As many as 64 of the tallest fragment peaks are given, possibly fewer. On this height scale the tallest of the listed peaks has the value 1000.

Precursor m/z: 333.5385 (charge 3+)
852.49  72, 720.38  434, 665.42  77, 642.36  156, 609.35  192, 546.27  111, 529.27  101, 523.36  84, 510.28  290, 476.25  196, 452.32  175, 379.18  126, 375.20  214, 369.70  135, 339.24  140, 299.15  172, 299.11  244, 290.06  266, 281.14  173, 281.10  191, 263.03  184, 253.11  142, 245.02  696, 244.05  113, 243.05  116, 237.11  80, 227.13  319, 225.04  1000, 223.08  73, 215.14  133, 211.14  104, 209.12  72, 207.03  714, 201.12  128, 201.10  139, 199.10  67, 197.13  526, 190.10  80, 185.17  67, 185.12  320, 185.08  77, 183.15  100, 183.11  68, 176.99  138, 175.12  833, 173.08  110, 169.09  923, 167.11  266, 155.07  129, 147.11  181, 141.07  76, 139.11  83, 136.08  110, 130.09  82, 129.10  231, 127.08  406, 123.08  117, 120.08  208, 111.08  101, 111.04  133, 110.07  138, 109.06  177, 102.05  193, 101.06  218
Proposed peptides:
#1 KPLIATAER, probability 0.90
Chemical formula: C44H79N13O13
Calculated monoisotopic mass: 997.5920 Da
Explained intensity: 16%
Measured neutral mass: 997.594 Da
Assigned peaks:
852.49  72 "y8-H2O", 720.38  434 "unknown", 665.42  77 "unknown", 642.36  156 "y6-H2O", 609.35  192 "unknown", 546.27  111 "unknown", 529.27  101 "y5-H2O", 523.36  84 "b5", 510.28  290 "unknown", 476.25  196 "y4", 452.32  175 "b4", 379.18  126 "unknown", 375.20  214 "y3", 369.70  135 "unknown", 339.24  140 "b3", 299.15  172 "unknown", 299.11  244 "unknown", 290.06  266 "unknown", 281.14  173 "unknown", 281.10  191 "unknown", 263.03  184 "unknown", 253.11  142 "unknown", 245.02  696 "unknown", 244.05  113 "unknown", 243.05  116 "unknown", 237.11  80 "unknown", 227.13  319 "unknown", 225.04  1000 "unknown", 223.08  73 "unknown", 215.14  133 "unknown", 211.14  104 "unknown", 209.12  72 "unknown", 207.03  714 "unknown", 201.12  128 "unknown", 201.10  139 "unknown", 199.10  67 "unknown", 197.13  526 "unknown", 190.10  80 "unknown", 185.17  67 "unknown", 185.12  320 "unknown", 185.08  77 "unknown", 183.15  100 "unknown", 183.11  68 "unknown", 176.99  138 "unknown", 175.12  833 "y1", 173.08  110 "unknown", 169.09  923 "unknown", 167.11  266 "unknown", 155.07  129 "unknown", 147.11  181 "unknown", 141.07  76 "unknown", 139.11  83 "unknown", 136.08  110 "unknown", 130.09  82 "unknown", 129.10  231 "unknown", 127.08  406 "unknown", 123.08  117 "unknown", 120.08  208 "unknown", 111.08  101 "unknown", 111.04  133 "unknown", 110.07  138 "unknown", 109.06  177 "unknown", 102.05  193 "E immonium", 101.06  218 "unknown"

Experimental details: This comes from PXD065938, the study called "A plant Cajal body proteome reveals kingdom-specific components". Sample: Nicotiana benthamiana. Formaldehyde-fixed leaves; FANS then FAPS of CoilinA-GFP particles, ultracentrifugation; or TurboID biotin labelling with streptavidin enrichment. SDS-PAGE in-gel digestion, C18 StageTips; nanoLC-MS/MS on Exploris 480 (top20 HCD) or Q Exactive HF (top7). Conditions of this sample: material: leaf nuclear fractions and isolated Cajal bodies; extract: fluorescence-activated sorted nuclei and particles, crosslink reversed; method: label-free, Orbitrap Exploris 480, top20 HCD; pooled peak list. Proteolytic enzyme: trypsin. The software merged each recognised isotope cluster into one peak at charge 1.